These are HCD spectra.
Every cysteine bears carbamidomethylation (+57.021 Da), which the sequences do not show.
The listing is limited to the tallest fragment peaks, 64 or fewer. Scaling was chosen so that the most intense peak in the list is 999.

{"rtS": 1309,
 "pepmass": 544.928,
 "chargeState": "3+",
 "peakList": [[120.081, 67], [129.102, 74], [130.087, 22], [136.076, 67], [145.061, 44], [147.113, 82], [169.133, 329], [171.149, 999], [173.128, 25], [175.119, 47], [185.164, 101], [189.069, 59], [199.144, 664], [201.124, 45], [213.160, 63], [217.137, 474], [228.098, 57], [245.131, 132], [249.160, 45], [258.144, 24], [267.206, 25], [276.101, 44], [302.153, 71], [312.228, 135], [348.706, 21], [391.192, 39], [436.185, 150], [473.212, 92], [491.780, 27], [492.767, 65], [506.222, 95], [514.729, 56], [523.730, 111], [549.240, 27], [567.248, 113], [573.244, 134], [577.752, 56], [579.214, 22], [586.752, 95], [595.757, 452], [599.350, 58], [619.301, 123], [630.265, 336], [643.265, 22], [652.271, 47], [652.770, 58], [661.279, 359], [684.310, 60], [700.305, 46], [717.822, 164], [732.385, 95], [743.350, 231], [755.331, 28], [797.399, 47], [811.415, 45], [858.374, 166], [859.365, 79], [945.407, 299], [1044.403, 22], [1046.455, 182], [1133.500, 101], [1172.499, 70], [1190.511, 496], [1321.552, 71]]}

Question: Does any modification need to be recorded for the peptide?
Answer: None.

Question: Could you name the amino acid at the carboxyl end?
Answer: Lysine (K)

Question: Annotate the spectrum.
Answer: 147.113 (y1 +K), 436.185 (y3 +CE), 573.244 (y4 +H), 630.265 (y5 +G), 743.350 (y6 +L), 858.374 (y7 +D), 945.407 (y8 +S), 473.212 (y8 2+), 1046.455 (y9 +T), 523.730 (y9 2+), 567.248 (y10 2+ +S), 1190.511 (y11 +G), 595.757 (y11 2+), 1321.552 (y12 +M), 661.279 (y12 2+), 717.822 (y13 2+ +L), 199.144 (b2 +VV), 312.228 (b3 +L), 129.102 (y1-H2O), 130.087 (y1-NH3), 258.144 (y2-H2O), 514.729 (y9-H2O 2+), 1172.499 (y11-H2O), 586.752 (y11-H2O 2+), 652.271 (y12-H2O 2+), 652.770 (y12-NH3 2+), 171.149 (a2), 145.061 (GS internal), 185.164 (VL-CO internal), 189.069 (MG internal), 213.160 (VL internal), 217.137 (LM-CO internal), 245.131 (LM internal), 276.101 (MGS internal), 302.153 (LMG internal)

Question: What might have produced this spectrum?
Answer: {"VVLMGSTSDLGHCEK": "99%"}

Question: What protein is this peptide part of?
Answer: Bifunctional phosphoribosylaminoimidazole carboxylase/phosphoribosylaminoimidazole succinocarboxamide synthetase (PAICS, P22234), residues 269 to 283.

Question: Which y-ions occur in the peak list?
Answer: y1, y3, y4, y5, y6, y7, y8, y9, y10, y11, y12 and y13.

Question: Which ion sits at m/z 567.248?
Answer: It is y10 2+ at m/z 567.248: the last 10 residues (STSDLGHCEK), charge 2+.

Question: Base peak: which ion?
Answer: Ion a2 is the peak at m/z 171.149: the first 2 residues (VV), charge 1+, minus CO.